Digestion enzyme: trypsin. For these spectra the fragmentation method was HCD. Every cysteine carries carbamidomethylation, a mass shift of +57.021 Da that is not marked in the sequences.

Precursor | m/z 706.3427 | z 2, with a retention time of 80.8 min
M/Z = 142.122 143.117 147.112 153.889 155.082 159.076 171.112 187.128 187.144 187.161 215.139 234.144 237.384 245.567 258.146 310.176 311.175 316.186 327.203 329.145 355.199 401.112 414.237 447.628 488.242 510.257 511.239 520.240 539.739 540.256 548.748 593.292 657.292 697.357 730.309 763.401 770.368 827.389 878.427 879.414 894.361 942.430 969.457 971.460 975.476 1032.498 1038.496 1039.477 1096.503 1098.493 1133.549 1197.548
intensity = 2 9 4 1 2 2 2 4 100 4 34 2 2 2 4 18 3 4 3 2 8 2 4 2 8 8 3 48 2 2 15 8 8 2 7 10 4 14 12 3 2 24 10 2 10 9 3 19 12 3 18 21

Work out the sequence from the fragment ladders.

For the precursor at m/z 706.3427 in charge state 2+, the neutral mass is 1410.671 Da.

y ions in order from the C-terminus, measured from water plus a proton (19.018):
y1 147.112: +128.094 = K
y2 310.176: +163.064 = Y
y4 510.257: +200.081 = maybe A + E; order not shown
y5 657.292: +147.035 = M(+15.99)
y6 770.368: +113.076 = L/I
y7 827.389: +57.021 = G
y8 942.430: +115.041 = tentatively D
y9 1039.477: +97.047 = P
y10 1096.503: +57.026 = G
y11 1197.548: +101.045 = T
From the last y ion to the whole peptide (MH+): 214.13 = maybe L/I + T; order not shown

b ions: N-terminus first, starting mass one proton (1.007):
b2 215.139: +214.132 = maybe L/I + T; order not shown
b3 316.186: +101.047 = T

So far the sequence reads <214.132>TGP<115.041>GLM(ox)<200.081>YK, with masses in place of the unread parts. Each L may be isoleucine.

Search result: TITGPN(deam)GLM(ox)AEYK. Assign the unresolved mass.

The gap of 214.132 is TI, calculated 214.132.
The gap of 115.041 is N(deam), calculated 115.027.
The gap of 200.081 is AE, calculated 200.080.
Its calculated mass is 1410.670 Da, and the precursor gives 1410.671.

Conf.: 99%
Explained peaks: 143.117 -> internal-GL-CO, 147.112 -> y(1), 155.082 -> internal-GP, 159.076 -> internal-TG, 171.112 -> internal-GL, 187.144 -> a(2), 215.139 -> b(2), 310.176 -> y(2), 316.186 -> b(3), 355.199 -> b(4)-H2O, 488.242 -> y(9)-CH4SO++, 510.257 -> y(4), 511.239 -> y(9)-H2O++, 520.240 -> y(9)++, 539.739 -> y(10)-H2O++, 548.748 -> y(10)++, 593.292 -> y(5)-CH4SO, 657.292 -> y(5), 763.401 -> y(7)-CH4SO, 770.368 -> y(6), 827.389 -> y(7), 878.427 -> y(8)-CH4SO, 942.430 -> y(8), 975.476 -> y(9)-CH4SO, 1032.498 -> y(10)-CH4SO, 1039.477 -> y(9), 1096.503 -> y(10), 1133.549 -> y(11)-CH4SO, 1197.548 -> y(11)